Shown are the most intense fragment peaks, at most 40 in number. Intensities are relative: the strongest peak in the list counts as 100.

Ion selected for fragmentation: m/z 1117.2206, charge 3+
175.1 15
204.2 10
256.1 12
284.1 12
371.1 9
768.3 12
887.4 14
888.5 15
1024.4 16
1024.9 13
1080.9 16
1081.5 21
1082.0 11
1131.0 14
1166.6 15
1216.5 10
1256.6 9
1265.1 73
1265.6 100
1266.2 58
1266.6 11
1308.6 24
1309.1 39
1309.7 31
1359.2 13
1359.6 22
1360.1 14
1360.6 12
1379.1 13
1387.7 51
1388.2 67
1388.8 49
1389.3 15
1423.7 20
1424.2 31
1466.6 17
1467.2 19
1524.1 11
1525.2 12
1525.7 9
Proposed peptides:
1. DSVDSAGTSPTAVLAAGEEVGAGGGPGGGRPGAGTPLR as its M+1 isotope	0.30
Fragment annotation:
175.1 15 y1
204.2 10 n/a
256.1 12 n/a
284.1 12 b3-H2O
371.1 9 n/a
768.3 12 y8
887.4 14 n/a
888.5 15 n/a
1024.4 16 y24^2
1024.9 13 n/a
1080.9 16 n/a
1081.5 21 y25^2
1082.0 11 n/a
1131.0 14 y26^2
1166.6 15 y27^2
1216.5 10 y28^2
1256.6 9 y29-NH3^2 or y29-H2O^2
1265.1 73 n/a
1265.6 100 y29^2
1266.2 58 n/a
1266.6 11 n/a
1308.6 24 n/a
1309.1 39 y30^2
1309.7 31 n/a
1359.2 13 y31^2 or b32-H2O^2
1359.6 22 n/a
1360.1 14 n/a
1360.6 12 n/a
1379.1 13 n/a
1387.7 51 n/a
1388.2 67 y32^2
1388.8 49 n/a
1389.3 15 n/a
1423.7 20 n/a
1424.2 31 n/a
1466.6 17 n/a
1467.2 19 y34^2
1524.1 11 y35^2
1525.2 12 n/a
1525.7 9 n/a

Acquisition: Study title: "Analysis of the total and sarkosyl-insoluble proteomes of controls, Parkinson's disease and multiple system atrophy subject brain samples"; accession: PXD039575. The specimen is from Homo sapiens. Experimental condition: material: post-mortem brain tissue. Protease for the digest: trypsin. Acquired on Orbitrap Fusion Lumos with HCD. The fragment scans are low resolution (about ±0.5 m/z).